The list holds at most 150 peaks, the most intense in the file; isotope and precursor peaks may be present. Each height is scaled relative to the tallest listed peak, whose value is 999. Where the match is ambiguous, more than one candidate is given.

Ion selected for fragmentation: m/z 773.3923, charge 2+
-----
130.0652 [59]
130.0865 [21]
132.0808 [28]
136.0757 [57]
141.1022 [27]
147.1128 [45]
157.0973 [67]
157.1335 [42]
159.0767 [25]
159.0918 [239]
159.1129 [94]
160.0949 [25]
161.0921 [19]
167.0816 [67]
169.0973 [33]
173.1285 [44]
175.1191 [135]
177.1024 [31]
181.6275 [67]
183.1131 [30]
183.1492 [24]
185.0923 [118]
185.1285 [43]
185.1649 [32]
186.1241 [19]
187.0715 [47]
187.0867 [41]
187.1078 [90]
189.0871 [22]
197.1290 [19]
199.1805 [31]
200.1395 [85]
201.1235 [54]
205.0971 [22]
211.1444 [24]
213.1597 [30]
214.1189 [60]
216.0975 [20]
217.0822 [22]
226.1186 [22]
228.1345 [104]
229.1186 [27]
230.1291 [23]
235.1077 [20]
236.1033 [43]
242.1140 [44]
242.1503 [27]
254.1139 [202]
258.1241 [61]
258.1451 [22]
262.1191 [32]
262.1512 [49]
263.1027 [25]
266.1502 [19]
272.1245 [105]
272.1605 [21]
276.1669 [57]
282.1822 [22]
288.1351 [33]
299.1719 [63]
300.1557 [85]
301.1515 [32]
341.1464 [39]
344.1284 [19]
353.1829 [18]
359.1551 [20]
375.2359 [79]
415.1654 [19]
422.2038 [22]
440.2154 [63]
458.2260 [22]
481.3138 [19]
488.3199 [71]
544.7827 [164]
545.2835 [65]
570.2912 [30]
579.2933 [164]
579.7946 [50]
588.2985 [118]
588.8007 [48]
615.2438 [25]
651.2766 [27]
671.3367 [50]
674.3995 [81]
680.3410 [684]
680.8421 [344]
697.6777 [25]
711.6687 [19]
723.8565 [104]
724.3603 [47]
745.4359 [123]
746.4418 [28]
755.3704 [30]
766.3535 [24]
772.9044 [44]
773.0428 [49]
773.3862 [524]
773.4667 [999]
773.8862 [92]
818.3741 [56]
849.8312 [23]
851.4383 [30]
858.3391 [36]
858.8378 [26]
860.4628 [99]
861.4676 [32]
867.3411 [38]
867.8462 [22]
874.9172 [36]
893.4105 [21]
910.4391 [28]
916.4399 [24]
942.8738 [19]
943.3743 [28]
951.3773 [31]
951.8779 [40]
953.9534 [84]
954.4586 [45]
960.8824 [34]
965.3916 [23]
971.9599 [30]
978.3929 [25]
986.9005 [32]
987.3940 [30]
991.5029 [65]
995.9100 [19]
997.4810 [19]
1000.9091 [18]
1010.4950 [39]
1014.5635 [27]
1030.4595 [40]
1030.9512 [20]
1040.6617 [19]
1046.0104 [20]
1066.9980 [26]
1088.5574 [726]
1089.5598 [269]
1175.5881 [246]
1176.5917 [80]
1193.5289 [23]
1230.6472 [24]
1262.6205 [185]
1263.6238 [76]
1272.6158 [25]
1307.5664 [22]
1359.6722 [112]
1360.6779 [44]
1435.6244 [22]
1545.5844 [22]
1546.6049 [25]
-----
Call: VSPSSPMDAWILSR [0.99]
Mods: none
Share of listed intensity explained: 61%
Bonds covered: 13 of 13
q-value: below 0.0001
Precursor neutral mass: 1544.770 Da
Residues the ladder does not order: none
Marked peaks: 1088.5574 -> y9+ | 680.3410 -> y12++ | 773.3862 -> parent++ | 680.8421 -> y12++ iso1 | 1089.5598 -> y9+ iso1 | 1175.5881 -> y10+ | 159.0918 -> immonium W | 254.1139 -> int(SPS-H2O) | 1262.6205 -> y11+ | 544.7827 -> y9++ | 579.2933 -> y10-H2O++ | 175.1191 -> y1+ | 745.4359 -> y6+ | 588.2985 -> y10++ | 185.0923 -> int(SP) | 1359.6722 -> y12+ | 272.1245 -> int(SPS) | 723.8565 -> y13++ | 860.4628 -> y7+ | 159.1129 -> a2+ | 773.8862 -> parent++ iso1 | 187.1078 -> b2+ | 674.3995 -> y5+ | 1176.5917 -> y10+ iso1 | 375.2359 -> y3+ | 1263.6238 -> y11+ iso1 | 488.3199 -> y4+ | 157.0973 -> int(SP-CO) | 167.0816 -> int(SP-H2O) | 545.2835 -> y9++ iso1 | 991.5029 -> y8+ | 440.2154 -> b5-H2O+ | 258.1241 -> int(AW) | 201.1235 -> int(LS) | 579.7946 -> y10-H2O++ iso1 | 671.3367 -> y12-H2O++ | 262.1512 -> y2+ | 588.8007 -> y10++ iso1 | 724.3603 -> y13++ iso1 | 187.0715 -> int(DA) | 1360.6779 -> y12+ iso1 | 173.1285 -> int(LS-CO) | 169.0973 -> b2-H2O+ | 861.4676 -> y7+ iso1 | 183.1131 -> int(LS-H2O) | 746.4418 -> y6+ iso1 | 615.2438 -> int(PSSPMD) | 159.0767 -> int(DA-CO) | 160.0949 -> immonium W iso1 | 230.1291 -> int(AW-CO) | 458.2260 -> b5+ | 359.1551 -> int(SPSS) | 344.1284 -> int(PMD) | 415.1654 -> int(PMDA) | 266.1502 -> b3-H2O+ | 353.1829 -> b4-H2O+

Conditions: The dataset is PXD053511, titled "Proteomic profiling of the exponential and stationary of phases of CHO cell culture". The sample was prepared from Cricetulus griseus. Sample conditions: strain: CHO-K1GS (non-antibody producing); material: cell pellet; medium: CD FortiCHO with 4 mM L-glutamine; treatment: cycloheximide before harvest; dose: 100 µg/ml for 5 min; time: 96 h (exponential phase). Protease used: trypsin. Acquisition: HCD on Orbitrap Eclipse.